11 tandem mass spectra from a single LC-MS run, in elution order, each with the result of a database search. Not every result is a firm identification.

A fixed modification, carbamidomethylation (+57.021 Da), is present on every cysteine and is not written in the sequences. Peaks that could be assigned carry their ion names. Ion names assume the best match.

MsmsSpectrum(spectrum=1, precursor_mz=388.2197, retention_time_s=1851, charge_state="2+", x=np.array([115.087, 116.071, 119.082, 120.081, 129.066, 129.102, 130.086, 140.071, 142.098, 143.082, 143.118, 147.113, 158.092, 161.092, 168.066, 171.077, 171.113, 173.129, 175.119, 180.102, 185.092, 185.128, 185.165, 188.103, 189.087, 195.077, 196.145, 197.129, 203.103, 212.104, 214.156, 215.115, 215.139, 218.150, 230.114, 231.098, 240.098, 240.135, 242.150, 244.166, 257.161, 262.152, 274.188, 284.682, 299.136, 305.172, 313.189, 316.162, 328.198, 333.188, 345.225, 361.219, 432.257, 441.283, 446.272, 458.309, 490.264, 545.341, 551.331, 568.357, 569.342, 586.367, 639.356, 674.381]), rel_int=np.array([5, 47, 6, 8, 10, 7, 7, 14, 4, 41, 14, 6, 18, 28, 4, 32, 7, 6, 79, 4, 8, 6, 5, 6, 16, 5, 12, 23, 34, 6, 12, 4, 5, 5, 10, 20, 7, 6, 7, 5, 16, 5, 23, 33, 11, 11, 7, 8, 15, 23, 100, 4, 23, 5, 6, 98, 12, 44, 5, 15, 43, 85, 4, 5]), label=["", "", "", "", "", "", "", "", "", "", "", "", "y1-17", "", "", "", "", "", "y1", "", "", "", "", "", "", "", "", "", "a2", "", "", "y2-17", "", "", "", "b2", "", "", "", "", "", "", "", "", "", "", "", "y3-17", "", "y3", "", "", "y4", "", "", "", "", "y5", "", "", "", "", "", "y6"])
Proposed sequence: TELVTGR
Estimated probability: 98%

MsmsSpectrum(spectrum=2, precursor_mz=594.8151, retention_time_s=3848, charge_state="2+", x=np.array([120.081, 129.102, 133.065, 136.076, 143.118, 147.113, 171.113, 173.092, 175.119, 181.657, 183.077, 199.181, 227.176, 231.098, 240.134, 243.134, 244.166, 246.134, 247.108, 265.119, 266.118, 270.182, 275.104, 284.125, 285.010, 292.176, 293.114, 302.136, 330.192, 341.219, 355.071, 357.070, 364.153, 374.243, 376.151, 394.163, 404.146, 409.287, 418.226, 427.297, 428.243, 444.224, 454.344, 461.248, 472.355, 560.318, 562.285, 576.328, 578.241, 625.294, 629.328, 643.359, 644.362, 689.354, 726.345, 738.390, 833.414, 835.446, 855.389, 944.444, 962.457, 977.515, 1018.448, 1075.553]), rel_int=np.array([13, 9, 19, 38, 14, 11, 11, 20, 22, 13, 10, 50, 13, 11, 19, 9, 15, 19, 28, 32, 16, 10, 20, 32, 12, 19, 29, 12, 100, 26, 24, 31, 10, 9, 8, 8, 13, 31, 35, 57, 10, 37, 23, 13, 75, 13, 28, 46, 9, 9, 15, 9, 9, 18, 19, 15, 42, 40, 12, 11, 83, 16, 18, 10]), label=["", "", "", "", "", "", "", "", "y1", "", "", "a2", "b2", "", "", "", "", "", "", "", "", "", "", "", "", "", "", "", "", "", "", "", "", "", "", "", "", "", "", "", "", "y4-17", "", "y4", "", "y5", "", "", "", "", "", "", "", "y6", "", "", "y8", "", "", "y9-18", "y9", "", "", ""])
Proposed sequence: LIEGSEVTGQR
Estimated probability: 99%

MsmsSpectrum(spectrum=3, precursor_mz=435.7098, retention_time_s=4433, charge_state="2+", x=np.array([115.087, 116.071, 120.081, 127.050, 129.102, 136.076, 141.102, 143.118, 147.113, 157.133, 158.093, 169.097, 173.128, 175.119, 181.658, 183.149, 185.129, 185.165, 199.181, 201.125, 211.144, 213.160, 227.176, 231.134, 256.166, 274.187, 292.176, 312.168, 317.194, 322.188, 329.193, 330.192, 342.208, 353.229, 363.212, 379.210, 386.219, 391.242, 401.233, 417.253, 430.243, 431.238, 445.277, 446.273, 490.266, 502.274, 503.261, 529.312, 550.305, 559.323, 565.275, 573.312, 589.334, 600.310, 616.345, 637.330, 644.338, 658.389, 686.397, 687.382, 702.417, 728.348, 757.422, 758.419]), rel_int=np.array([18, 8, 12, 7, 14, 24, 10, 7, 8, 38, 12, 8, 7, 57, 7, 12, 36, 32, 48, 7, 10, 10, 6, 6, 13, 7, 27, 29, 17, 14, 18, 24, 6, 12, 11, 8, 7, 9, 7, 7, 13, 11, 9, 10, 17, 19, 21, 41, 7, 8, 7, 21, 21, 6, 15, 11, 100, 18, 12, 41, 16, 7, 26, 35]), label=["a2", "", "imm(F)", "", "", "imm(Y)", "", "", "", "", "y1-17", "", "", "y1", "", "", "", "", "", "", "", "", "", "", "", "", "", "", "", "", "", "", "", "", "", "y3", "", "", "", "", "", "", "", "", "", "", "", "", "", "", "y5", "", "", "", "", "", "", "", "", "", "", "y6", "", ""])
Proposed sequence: AAYADFGR
Estimated probability: 90%
Likely also present: IIDVTPGR, charge 2, m/z 435.76; its peaks: b2 at 227.176, y3 at 329.193, y4 at 430.243, y5 at 529.312, y6 at 644.338, y7 at 757.422

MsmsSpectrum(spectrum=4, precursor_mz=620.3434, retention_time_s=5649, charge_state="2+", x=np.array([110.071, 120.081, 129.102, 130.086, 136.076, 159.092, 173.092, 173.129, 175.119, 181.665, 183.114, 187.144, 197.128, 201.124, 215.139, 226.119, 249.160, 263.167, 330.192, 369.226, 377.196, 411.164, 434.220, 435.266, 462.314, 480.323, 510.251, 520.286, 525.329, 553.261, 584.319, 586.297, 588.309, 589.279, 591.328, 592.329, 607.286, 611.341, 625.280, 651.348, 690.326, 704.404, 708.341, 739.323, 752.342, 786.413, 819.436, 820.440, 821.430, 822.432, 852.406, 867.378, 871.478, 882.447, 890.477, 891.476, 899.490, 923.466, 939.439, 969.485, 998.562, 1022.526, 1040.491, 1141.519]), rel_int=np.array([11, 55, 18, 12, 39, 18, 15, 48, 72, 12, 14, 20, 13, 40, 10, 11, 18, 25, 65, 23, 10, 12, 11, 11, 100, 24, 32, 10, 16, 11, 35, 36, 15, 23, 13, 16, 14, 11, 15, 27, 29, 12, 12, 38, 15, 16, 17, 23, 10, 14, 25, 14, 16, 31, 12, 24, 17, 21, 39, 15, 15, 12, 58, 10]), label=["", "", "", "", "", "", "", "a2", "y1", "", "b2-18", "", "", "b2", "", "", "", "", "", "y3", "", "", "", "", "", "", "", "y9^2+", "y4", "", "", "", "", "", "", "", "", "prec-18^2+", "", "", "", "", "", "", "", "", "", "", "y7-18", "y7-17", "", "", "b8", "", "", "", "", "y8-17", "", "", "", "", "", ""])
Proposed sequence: SLVTAQDRPPR
Estimated probability: 90%
Likely also present: VTTSLNDMGFR, charge 2, m/z 620.80; its peaks: y4 at 510.251, y5 at 625.280, y6 at 739.323, y7 at 852.406, y8 at 939.439, y9 at 1040.491

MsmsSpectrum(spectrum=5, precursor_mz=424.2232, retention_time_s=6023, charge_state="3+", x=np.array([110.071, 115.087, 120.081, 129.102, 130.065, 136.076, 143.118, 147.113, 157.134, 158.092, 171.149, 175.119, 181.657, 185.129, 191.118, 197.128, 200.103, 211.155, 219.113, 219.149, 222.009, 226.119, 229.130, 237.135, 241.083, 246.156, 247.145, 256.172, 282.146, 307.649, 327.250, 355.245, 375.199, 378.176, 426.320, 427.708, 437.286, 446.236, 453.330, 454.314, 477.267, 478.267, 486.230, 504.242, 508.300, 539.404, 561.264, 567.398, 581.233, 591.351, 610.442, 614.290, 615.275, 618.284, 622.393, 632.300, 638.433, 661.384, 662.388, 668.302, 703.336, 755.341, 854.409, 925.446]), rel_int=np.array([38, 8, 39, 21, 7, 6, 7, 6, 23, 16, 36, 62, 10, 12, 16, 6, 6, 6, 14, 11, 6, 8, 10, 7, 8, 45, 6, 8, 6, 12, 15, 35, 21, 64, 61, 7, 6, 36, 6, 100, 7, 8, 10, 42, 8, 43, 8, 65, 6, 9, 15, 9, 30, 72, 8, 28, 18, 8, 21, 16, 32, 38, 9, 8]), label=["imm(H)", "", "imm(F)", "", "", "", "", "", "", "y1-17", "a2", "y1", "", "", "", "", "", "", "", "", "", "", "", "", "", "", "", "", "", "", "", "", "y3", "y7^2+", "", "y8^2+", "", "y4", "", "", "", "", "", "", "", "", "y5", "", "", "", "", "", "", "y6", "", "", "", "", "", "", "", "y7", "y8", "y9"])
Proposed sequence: VVFAVHGDAAER
Estimated probability: 98%
Likely also present: RVVVLAQEEAR, charge 3, m/z 423.91; its peaks: y2 at 246.156, b3 at 355.245, b4 at 454.314, y4 at 504.242, b5 at 567.398, y5 at 632.300, b6 at 638.433, y6 at 703.336

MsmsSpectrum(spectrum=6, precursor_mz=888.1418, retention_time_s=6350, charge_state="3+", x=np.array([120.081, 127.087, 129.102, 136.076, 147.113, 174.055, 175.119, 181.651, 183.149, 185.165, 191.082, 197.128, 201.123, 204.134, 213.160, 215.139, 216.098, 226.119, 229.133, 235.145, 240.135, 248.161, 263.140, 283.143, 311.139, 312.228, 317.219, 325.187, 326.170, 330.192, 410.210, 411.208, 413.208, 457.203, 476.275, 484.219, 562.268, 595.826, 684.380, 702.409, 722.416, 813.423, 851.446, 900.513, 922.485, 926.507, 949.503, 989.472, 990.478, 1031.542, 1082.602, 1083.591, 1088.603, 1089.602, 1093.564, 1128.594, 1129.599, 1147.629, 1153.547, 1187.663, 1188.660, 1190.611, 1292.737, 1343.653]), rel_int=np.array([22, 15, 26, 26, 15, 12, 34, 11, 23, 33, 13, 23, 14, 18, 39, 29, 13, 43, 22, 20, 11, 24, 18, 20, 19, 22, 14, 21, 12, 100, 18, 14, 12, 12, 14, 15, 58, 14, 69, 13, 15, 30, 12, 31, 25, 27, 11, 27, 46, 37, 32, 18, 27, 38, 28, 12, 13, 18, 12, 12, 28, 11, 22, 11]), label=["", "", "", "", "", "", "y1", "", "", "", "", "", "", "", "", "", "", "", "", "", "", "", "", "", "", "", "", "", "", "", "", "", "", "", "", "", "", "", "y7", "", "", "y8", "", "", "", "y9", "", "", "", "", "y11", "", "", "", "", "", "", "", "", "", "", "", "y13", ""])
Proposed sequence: TSQEVAVATAPIDSPIGVIEPGQVAGR
Estimated probability: 60%

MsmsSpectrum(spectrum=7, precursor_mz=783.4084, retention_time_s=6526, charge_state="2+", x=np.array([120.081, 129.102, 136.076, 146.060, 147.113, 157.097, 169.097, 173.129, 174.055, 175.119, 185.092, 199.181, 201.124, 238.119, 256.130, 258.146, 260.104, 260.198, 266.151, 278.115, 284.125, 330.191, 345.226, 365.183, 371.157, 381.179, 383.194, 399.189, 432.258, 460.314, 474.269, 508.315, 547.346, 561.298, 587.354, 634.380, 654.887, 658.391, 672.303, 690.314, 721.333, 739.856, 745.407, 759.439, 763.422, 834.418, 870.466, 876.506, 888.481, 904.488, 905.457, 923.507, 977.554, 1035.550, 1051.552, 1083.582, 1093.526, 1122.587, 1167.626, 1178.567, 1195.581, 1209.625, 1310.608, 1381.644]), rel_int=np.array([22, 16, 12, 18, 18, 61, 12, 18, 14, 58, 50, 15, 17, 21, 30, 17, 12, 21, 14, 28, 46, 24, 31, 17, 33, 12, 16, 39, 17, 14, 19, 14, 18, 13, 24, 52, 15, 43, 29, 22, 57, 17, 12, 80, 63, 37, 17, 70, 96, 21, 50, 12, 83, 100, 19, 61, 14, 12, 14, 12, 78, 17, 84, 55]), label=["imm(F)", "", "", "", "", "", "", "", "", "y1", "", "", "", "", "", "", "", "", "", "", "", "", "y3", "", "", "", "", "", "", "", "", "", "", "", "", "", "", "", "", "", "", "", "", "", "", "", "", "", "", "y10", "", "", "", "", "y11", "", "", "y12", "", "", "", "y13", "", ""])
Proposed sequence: WAVSAFGTASTAALGR
Estimated probability: 90%
Likely also present: SPADCFETALEAVR, charge 2, m/z 783.37; its peaks: b2 at 185.092, b3 at 256.130, b4 at 371.157, y4 at 474.269, y5 at 587.354, y6 at 658.391, y7 at 759.439, y8 at 888.481, y9 at 1035.550, y10 at 1195.581, y11 at 1310.608, y12 at 1381.644

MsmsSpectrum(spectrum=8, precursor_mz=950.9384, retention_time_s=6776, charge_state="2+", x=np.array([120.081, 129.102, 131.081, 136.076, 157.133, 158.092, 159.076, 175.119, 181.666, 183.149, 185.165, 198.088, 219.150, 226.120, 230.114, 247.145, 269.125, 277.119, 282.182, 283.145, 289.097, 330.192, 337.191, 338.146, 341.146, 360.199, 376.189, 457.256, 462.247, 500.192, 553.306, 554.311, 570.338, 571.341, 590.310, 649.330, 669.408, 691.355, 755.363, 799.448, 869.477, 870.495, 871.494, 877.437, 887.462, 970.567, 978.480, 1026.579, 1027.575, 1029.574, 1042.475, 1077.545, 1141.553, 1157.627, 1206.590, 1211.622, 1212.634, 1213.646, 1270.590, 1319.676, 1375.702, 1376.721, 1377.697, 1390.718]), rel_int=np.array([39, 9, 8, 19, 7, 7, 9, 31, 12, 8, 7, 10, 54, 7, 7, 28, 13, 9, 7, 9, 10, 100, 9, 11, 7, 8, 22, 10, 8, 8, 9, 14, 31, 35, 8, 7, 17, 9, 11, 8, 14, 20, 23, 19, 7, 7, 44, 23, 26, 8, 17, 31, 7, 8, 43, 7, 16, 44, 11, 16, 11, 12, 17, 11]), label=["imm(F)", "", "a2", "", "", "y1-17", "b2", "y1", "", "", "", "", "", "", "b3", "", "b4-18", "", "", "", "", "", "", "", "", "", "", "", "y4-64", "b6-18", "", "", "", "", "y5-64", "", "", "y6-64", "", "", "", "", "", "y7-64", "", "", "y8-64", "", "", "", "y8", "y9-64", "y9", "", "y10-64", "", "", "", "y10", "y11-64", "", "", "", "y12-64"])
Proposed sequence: SAAGCALEVTWTQFGM(+15.99)R
Estimated probability: 90%

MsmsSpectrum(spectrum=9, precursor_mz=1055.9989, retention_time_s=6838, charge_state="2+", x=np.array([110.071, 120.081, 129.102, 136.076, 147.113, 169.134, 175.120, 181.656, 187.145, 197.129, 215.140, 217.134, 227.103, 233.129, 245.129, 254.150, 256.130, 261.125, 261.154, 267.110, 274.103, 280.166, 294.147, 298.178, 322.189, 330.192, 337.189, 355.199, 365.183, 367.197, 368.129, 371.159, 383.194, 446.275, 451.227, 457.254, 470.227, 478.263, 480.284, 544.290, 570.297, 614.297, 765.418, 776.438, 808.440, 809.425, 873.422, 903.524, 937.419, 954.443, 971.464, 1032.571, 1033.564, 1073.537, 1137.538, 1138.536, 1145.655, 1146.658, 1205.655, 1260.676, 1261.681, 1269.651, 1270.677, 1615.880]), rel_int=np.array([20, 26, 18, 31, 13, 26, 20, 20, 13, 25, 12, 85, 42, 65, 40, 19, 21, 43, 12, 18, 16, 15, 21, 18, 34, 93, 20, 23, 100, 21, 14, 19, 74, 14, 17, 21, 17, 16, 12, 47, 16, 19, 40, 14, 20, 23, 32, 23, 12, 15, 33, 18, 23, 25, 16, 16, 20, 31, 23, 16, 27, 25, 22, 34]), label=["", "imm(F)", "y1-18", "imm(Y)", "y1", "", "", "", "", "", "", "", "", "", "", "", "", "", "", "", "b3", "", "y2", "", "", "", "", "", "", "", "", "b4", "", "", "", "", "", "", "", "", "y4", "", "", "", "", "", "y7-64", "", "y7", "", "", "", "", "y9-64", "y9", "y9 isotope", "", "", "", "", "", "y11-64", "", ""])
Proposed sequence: SGEPFPYPVTVGYM(+15.99)YIM(+15.99)K
Estimated probability: 90%

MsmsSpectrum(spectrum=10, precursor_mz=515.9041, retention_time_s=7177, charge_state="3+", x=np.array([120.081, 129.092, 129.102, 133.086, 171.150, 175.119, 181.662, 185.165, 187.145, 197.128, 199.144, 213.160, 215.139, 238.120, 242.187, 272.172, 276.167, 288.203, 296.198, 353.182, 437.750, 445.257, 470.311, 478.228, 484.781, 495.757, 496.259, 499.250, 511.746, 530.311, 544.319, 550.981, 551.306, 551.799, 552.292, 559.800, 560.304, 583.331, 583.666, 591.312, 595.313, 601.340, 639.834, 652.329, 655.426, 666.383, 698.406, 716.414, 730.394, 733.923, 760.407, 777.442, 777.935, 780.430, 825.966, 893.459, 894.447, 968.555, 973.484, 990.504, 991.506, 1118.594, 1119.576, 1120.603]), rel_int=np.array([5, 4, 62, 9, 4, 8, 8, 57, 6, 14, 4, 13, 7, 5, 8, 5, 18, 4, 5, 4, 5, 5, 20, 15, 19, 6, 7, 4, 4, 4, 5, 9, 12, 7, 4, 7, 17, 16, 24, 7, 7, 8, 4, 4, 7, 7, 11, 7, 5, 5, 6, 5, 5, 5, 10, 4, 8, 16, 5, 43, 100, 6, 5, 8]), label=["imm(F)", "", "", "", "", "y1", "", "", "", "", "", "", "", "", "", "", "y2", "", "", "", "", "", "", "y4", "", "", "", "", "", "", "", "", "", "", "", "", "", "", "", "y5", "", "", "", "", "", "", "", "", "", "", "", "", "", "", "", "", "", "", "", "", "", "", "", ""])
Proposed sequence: SFDHYFGTLSDTR
Estimated probability: 90%
Likely also present: LTVPPSAPTTKPTDGKPVVR, charge 4, m/z 516.05; its peaks: b2 at 215.139, y4 at 470.311, y6 at 655.426, b7 at 666.383, y9 at 968.555

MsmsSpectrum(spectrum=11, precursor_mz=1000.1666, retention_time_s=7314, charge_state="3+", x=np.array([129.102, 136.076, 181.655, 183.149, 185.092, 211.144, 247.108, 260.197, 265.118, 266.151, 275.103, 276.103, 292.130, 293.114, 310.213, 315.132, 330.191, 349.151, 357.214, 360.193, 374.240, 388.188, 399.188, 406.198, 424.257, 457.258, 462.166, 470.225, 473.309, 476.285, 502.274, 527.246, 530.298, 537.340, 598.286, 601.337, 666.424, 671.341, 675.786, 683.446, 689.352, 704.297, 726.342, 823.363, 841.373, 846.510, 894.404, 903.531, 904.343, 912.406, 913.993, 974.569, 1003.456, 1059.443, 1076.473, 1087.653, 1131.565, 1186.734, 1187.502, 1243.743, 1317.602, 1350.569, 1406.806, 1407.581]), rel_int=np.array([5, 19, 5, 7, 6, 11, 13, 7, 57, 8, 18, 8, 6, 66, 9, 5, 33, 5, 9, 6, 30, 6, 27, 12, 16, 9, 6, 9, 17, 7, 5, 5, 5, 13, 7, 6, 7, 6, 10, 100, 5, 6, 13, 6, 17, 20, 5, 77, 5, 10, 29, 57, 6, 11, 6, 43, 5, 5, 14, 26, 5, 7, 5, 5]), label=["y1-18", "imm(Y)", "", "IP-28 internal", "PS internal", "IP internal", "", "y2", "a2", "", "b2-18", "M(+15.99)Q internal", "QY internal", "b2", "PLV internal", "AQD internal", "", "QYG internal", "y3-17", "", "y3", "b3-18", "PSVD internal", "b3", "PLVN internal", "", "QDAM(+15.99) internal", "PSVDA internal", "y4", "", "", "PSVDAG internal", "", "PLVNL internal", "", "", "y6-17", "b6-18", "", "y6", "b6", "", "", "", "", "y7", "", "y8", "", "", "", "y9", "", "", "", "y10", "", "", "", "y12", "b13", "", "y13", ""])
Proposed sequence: EYIPSVDAGAQDAM(+15.99)QYGVLAGYPLVNLK
Estimated probability: 99%

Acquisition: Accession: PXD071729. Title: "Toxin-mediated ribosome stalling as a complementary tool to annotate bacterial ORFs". The sample material stems from Mycobacterium tuberculosis H37Rv. Enzyme: trypsin. These spectra were measured on Orbitrap Eclipse.